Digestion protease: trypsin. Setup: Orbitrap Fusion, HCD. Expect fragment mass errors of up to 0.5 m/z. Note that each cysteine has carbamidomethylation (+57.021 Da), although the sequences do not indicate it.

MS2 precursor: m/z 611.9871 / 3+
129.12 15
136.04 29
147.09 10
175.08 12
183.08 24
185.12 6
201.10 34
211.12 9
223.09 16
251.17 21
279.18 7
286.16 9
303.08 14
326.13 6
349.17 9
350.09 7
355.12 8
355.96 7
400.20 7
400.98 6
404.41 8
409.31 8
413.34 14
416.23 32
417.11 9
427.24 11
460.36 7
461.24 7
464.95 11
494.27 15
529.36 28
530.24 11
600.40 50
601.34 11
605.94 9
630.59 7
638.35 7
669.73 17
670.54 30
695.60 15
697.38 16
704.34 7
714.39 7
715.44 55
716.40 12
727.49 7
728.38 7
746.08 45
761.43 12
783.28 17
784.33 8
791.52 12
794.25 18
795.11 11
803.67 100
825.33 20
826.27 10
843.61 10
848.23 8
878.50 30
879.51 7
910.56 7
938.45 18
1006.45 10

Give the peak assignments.
175.08 -> y(1), 303.08 -> y(2), 416.23 -> y(3), 529.36 -> y(4), 600.40 -> y(5), 715.44 -> y(6), 878.50 -> y(7), 638.35 -> y(10)++, 695.60 -> y(11)++, 746.08 -> y(12)++, 803.67 -> y(13)++, 286.16 -> y(2)-NH3, 211.12 -> b(2)-H2O, 326.13 -> b(3)-H2O, 427.24 -> b(4)-H2O, 413.34 -> b(7)-H2O++, 938.45 -> b(8)-H2O, 201.10 -> a(2), 697.38 -> b(6)-H2O or y(6)-H2O, 136.04 -> imm. Y, 417.11 -> y(3) M+1, 530.24 -> y(4) M+1, 601.34 -> y(5) M+1, 716.40 -> y(6) M+1, 879.51 -> y(7) M+1

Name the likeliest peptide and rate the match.
* EVDTNRQLYDALLQR [0.99]

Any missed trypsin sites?
Yes; the enzyme missed 1, after R6.

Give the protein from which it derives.
Polysaccharide biosynthesis tyrosine autokinase (HKX05_05405, A0A7Y7QYM5, Sphingomonas sanguinis), residues 406 to 420.